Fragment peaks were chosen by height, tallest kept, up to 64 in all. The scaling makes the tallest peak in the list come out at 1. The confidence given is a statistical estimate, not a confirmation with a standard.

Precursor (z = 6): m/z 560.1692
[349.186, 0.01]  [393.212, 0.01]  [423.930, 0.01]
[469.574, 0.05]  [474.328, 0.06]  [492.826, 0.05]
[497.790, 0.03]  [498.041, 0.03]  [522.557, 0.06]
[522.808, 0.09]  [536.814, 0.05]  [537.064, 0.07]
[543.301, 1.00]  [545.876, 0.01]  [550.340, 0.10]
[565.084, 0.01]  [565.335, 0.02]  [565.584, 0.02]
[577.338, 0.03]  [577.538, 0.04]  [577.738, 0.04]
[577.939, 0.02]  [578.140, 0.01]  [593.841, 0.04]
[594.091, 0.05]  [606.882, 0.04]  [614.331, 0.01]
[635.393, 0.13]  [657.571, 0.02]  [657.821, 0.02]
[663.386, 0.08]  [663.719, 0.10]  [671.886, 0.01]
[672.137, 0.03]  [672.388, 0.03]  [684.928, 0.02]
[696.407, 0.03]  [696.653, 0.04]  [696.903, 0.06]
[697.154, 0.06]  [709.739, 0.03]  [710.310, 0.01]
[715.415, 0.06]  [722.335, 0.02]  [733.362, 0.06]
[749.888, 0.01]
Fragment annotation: 474.328 y4 | 492.826 y9++ | 550.340 y10++ +D | 606.882 y11++ +I | 635.393 y12++ +G | 423.930 y12+++ | 684.928 y13++ +V | 663.386 b18+++ | 696.407 b19+++ +V | 715.415 b20+++ +G | 663.719 b18+++ iso1
Peptide call: VIHIERVSKDKKNGAVVNVGIDPSKVVITKL
Estimated confidence: low

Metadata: The origin of the sample is Chlamydomonas reinhardtii. Recorded for this sample: run type: fraction series; strain: UTEX 90; material: whole-cell native extract; treatment: DSSO crosslinking (0.5 mM, 1 hour); extract: size exclusion chromatography fraction of native extract; fraction: SEC fraction 16. The protein sample was treated with chymotrypsin for digestion. How were the spectra acquired? On Orbitrap Fusion Lumos, using CID.